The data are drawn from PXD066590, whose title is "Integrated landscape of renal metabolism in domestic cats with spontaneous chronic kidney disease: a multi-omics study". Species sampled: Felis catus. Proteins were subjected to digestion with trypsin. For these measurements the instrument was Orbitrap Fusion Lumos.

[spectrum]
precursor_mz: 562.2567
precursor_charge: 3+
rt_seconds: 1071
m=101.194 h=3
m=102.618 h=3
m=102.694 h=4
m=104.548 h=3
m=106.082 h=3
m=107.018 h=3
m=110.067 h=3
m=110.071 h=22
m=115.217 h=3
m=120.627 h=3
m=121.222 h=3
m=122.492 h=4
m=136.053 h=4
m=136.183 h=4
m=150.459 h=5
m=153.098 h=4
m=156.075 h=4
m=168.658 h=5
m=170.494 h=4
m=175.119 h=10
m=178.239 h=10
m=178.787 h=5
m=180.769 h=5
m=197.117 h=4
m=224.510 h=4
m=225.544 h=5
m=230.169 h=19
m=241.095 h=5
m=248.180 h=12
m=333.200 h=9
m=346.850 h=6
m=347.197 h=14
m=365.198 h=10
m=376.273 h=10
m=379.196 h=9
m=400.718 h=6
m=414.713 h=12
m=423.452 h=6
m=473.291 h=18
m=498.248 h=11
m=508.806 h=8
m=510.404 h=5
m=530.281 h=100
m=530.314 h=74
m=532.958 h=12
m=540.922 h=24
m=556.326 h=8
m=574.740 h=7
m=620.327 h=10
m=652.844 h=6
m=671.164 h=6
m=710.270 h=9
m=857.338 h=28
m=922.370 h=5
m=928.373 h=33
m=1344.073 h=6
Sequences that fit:
1. K[TMT6plex]DM[Oxidation]HAFQC[Carbamidomethyl]SC[Carbamidomethyl]R, probability 80%
2. [TMT6plex]-KDM[Oxidation]HAFQC[Carbamidomethyl]SC[Carbamidomethyl]R, probability 5%
These differ only in where the modification sits.
Species: Felis catus
Assigned peaks under the best match: 110.071 (imm(H)); 175.119 (y1); 230.169 (cleaved tag); 379.196 (b4^2); 414.713 (b5^2); 473.291 (b2); 540.922 (precursor-CH4SO^3); 556.326 (b3-CH4SO); 620.327 (b3); 710.270 (y5); 857.338 (y6); 928.373 (y7)